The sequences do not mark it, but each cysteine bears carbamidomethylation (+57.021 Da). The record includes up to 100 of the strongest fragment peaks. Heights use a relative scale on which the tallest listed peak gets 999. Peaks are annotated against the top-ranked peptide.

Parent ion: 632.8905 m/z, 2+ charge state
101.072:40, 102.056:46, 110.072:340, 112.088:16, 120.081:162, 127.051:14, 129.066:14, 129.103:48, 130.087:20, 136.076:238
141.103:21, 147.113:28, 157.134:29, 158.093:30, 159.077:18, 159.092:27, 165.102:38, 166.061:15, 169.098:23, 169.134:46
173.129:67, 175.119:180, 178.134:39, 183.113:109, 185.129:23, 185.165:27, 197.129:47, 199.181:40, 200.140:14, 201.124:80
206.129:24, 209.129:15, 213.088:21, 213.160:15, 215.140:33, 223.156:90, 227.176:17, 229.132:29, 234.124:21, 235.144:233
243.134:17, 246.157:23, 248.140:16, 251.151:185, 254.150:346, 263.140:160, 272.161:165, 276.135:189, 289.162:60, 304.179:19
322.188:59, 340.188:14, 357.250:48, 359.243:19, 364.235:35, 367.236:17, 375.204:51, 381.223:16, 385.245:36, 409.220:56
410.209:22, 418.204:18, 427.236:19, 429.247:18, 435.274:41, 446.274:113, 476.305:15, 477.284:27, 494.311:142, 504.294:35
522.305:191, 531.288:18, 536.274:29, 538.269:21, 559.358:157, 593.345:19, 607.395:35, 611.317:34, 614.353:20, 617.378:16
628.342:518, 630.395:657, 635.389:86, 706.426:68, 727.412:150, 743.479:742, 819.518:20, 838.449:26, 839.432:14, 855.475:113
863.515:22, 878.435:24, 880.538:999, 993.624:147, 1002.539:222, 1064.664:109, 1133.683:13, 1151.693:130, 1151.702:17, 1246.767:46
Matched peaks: 175.12 is y1; 246.16 is y2; 359.24 is y3; 446.27 is y4; 559.36 is y5; 630.40 is y6; 743.48 is y7; 880.54 is y8; 993.62 is y9; 1064.66 is y10; 1151.69 is y11; 201.12 is b2; 272.16 is b3; 385.25 is b4; 522.31 is b5; 635.39 is b6; 706.43 is b7; 819.52 is b8; 158.09 is y1-NH3; 229.13 is y2-NH3; 429.25 is y4-NH3; 863.52 is y8-NH3; 1133.68 is y11-H2O; 183.11 is b2-H2O; 254.15 is b3-H2O; 367.24 is b4-H2O; 504.29 is b5-H2O; 617.38 is b6-H2O; 173.13 is a2; 357.25 is a4; 494.31 is a5; 607.40 is a6; 157.13 is internal AL-CO; 159.08 is internal SA; 185.13 is internal AL; 223.16 is internal LH-CO; 251.15 is internal LH; 322.19 is internal ALH; 364.24 is internal LHL; 409.22 is internal SALH; 435.27 is internal ALHL; 110.07 is H immonium; 112.09 is R-NH3 immonium
Candidates, best first:
* LSALHLAISLAR	99%
Mods: none; Chemical formula: C57H101N17O15; Calculated monoisotopic mass: 1263.7663 Da; Error: +0.1 ppm; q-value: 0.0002; Observed mass: 1263.766 Da; Residues whose order the peaks leave open: none

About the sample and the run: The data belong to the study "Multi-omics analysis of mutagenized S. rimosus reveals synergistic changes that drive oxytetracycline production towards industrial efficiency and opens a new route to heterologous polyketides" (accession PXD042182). Sample: Streptomyces rimosus subsp. rimosus. Recorded for this sample: material: cells. Digest: trypsin. What were the spectra measured on? Q Exactive HF. Processing: isotope clusters collapsed and converted to charge 1; other peaks left as measured.